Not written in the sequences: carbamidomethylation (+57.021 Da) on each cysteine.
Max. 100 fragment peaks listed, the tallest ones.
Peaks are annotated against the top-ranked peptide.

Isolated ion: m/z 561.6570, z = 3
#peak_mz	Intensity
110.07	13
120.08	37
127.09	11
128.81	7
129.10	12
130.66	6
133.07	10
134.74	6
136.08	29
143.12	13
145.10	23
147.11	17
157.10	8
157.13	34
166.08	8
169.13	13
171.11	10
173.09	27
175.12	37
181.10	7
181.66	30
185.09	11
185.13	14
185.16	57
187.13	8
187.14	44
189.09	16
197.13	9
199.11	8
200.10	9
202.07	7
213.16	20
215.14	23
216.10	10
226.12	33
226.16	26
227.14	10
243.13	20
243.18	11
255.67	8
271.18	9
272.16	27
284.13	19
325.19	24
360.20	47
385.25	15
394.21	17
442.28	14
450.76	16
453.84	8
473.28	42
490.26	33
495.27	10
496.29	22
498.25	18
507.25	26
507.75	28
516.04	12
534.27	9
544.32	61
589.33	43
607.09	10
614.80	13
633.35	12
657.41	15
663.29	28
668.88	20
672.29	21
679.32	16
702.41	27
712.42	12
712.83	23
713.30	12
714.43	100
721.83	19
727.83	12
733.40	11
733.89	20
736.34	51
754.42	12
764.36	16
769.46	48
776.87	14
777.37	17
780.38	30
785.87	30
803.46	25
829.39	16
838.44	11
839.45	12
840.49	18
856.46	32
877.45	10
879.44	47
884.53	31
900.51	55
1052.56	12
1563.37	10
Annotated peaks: 714.43 -> y7, 544.32 -> y5, 360.20 -> y3, 473.28 -> y4, 175.12 -> y1, 856.46 -> b10, 884.53 -> y9, 272.16 -> b3, 173.09 -> b2, 145.10 -> a2, 657.41 -> y6, 838.44 -> b10-H2O, 216.10 -> internal-TGG
Best candidate: TAVITGGAQGLGLAIGQR (99%)
PTMs: none | Chemical formula: C72H127N23O23 | Theoretical neutral mass: 1681.9475 Da | Mass error: +1.0 ppm | Matched intensity: 22% | Backbone bonds with an ion: 10 of 17

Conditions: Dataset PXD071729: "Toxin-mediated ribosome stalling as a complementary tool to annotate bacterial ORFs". The sample material stems from Mycobacterium tuberculosis H37Rv. Cultures induced with anhydrotetracycline 36 h, labelled with azidohomoalanine 12 h; newly synthesized proteins captured on alkyne click-chemistry resin, on-column trypsin digestion; label-free LC-MS/MS on Orbitrap Eclipse. Proteolytic enzyme: trypsin. Spectra were acquired on Orbitrap Eclipse.